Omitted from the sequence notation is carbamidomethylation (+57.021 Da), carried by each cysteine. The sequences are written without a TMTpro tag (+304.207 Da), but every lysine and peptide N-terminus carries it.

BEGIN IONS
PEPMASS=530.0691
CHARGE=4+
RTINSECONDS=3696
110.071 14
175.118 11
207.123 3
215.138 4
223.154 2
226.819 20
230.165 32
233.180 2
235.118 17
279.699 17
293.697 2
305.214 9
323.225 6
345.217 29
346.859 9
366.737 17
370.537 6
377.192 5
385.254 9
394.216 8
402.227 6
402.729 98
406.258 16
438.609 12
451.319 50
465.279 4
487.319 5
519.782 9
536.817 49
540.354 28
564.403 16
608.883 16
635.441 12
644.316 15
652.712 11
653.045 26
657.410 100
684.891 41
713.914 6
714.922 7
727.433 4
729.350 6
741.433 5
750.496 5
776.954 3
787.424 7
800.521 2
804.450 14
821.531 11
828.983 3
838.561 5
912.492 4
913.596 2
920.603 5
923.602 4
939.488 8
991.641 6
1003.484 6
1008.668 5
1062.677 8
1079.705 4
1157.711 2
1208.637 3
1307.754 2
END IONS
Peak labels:
| m/z | ion |
|---|---|
| 175.118 | y1 +R |
| 385.254 | y3 +PL |
| 838.561 | y7 |
| 1008.668 | y9 +AV |
| 1079.705 | y10 +A |
| 540.354 | y10++ |
| 608.883 | y11++ +H |
| 406.258 | y11+++ |
| 657.410 | y12++ +P |
| 438.609 | y12+++ |
| 714.922 | y13++ +D |
| 828.983 | y15++ +ID |
| 345.217 | b3++ +RID |
| 804.450 | b4 +D |
| 402.729 | b4++ |
| 519.782 | b6++ +PH |
| 346.859 | b6+++ |
| 370.537 | b7+++ +A |
| 394.216 | b8+++ +A |
| 750.496 | y6-NH3 |
| 821.531 | y7-NH3 |
| 920.603 | y8-NH3 |
| 991.641 | y9-NH3 |
| 1062.677 | y10-NH3 |
| 787.424 | b4-NH3 |
| 207.123 | int PH-CO |
| 235.118 | int PH |
| 377.192 | int PHAA |
| 110.071 | Imm-H |
| 305.214 | whole tag |
Peptide call: RIDDPHAAVAILRPLR
Match confidence: 0.99
Modified residues: only the fixed ones; Calculated mass: 2116.2554 Da; Error: -3.8 ppm; Explained intensity: 55%; Backbone bonds with an ion: 10 of 15; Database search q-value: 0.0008; Order not shown by the fragments: I2-D3, A10-R13, P14-L15

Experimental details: The peptides come from proteins digested with trypsin. MS instrument: Orbitrap Fusion Lumos.